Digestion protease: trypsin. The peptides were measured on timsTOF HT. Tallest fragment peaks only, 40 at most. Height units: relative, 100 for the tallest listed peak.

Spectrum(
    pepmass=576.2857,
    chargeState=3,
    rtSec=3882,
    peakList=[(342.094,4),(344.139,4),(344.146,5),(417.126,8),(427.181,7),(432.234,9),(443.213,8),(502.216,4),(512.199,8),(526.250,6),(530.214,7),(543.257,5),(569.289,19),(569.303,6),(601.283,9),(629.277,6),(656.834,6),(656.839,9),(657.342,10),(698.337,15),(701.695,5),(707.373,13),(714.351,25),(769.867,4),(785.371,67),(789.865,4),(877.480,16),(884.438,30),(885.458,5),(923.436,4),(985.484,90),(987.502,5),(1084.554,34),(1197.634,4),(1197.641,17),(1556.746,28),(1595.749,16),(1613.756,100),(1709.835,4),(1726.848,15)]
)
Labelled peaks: 432.23 (y3), 569.29 (y4), 698.34 (y5), 785.37 (y6), 884.44 (y7), 985.48 (y8), 1084.55 (y9), 1197.64 (y10), 656.83 (y11 2+), 714.35 (y12 2+), 1556.75 (y13), 1613.76 (y14), 530.21 (b5), 769.87 (y13-H2O 2+), 1595.75 (y14-H2O), 512.20 (b5-H2O), 502.22 (a5), 1726.85 (prec), 344.15 (int N(+0.98)DL), 417.13 (int GEN(+0.98)D), 443.21 (int N(+0.98)DLV)
Interpretation: IGEN(+0.98)DLVTVSEHAWR
Probability: 99%
Lower-ranked matches: none close
Formula: C75H115N21O26
Calculated mass: 1725.8322 Da
Error: +1.8 ppm
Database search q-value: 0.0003
Observed mass: 1725.835 Da